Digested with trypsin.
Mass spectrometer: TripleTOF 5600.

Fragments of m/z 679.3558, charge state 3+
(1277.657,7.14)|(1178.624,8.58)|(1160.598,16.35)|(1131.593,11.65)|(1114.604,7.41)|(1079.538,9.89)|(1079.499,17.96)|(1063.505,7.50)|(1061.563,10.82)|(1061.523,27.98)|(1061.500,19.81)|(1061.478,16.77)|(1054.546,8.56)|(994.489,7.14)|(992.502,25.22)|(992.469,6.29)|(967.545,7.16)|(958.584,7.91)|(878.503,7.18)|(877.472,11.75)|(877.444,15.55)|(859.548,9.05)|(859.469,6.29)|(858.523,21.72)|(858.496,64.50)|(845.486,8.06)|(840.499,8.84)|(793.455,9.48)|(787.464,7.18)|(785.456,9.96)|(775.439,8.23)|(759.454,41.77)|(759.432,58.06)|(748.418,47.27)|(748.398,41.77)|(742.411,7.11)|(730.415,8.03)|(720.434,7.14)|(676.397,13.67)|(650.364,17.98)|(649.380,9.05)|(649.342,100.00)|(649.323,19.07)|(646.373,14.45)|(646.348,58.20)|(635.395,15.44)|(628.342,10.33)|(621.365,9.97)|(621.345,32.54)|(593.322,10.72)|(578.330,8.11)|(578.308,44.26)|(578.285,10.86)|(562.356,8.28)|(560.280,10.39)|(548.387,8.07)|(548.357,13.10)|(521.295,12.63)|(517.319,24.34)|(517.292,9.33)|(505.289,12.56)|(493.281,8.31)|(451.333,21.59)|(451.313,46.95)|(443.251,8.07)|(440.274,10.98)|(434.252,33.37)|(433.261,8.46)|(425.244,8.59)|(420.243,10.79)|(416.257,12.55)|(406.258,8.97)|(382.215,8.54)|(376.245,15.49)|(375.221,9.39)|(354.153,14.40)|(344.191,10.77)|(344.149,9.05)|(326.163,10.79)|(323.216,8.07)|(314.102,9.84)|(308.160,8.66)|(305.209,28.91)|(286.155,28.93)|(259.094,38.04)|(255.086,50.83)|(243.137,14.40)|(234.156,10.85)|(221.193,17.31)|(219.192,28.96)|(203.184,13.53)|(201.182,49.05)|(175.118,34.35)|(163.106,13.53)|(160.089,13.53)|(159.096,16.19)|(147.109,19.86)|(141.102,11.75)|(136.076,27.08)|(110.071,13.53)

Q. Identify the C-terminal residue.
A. Arginine (R)

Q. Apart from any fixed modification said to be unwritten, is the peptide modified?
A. Yes, namely an iTRAQ 8-plex tag on the N-terminus.

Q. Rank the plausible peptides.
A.
  (itraq8)-ESGAVEDSVVLETLQR: 99%

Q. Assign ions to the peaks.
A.
y1 175.118
y2-NH3 286.155
cleaved tag 305.209
a1 406.258
y3 416.257
b1 434.252
a2 493.281
y4 517.319
b2 521.295
b3 578.308
a4 621.345
y5-H2O 628.342
y5 646.348
b4 649.342
b5-H2O 730.415
y6-NH3 742.411
b5 748.418
y6 759.432
y7-H2O 840.499
y7 858.496
b6 877.444
b7 992.469
b8-H2O 1061.500
b8 1079.499
b10 1277.657

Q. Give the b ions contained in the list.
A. b1, b2, b3, b4, b5, b6, b7, b8 and b10.

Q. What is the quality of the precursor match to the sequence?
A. Using the theoretical m/z of 679.3653, one obtains an error of -14.0 ppm.

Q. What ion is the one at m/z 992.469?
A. The annotation at m/z 992.469 is b7, which stands for the first 7 residues (ESGAVED), charge 1+.

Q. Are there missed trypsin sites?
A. Zero missed sites.